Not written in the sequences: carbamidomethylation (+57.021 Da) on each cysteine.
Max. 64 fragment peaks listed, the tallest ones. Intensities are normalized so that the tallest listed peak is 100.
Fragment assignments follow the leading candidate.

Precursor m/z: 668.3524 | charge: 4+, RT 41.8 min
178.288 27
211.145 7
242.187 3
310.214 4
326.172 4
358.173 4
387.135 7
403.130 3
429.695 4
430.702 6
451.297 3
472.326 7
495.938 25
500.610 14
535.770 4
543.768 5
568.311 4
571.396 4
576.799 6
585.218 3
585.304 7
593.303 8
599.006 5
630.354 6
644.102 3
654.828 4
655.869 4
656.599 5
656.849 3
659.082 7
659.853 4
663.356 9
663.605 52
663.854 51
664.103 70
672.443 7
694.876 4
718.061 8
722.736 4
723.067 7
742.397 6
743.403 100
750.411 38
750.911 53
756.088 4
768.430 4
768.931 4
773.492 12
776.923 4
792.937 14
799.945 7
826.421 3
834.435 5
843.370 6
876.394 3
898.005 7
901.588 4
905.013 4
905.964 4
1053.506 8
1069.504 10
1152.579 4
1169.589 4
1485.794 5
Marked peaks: y4 472.326 | y5 571.396 | y6 672.443 | y7 773.492 | y8 901.588 | y8++ 451.297 | y11++ 630.354 | y12++ 694.876 | y13 1485.794 | y13++ 743.403 | y13+++ 495.938 | y14++ 792.937 | y16++ 898.005 | y16+++ 599.006 | y20+++ 718.061 | b8 876.394 | b10++ 543.768 | b11++ 593.303 | b3-NH3 403.130 | b8-H2O++ 429.695 | b10-NH3 1069.504 | prec-H2O++++ 663.854 | prec-NH3++++ 664.103 | internal-PL 211.145 | internal-PLV 310.214 | internal-DPL 326.172 | internal-NDK 358.173 | internal-PEEND 585.218
Possible identities:
1. QM(+31.99)QVGGKDPLVPEENDKTTVIALR	0.40
2. another sequence or form	0.60
Precursor neutral mass: 2669.380 Da

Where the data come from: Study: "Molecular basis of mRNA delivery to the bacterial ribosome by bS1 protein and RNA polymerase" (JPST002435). Species sampled: Escherichia coli. Proteins were cut into peptides with trypsin. Mass spectrometer: Orbitrap Fusion Lumos. Fragmentation method: HCD.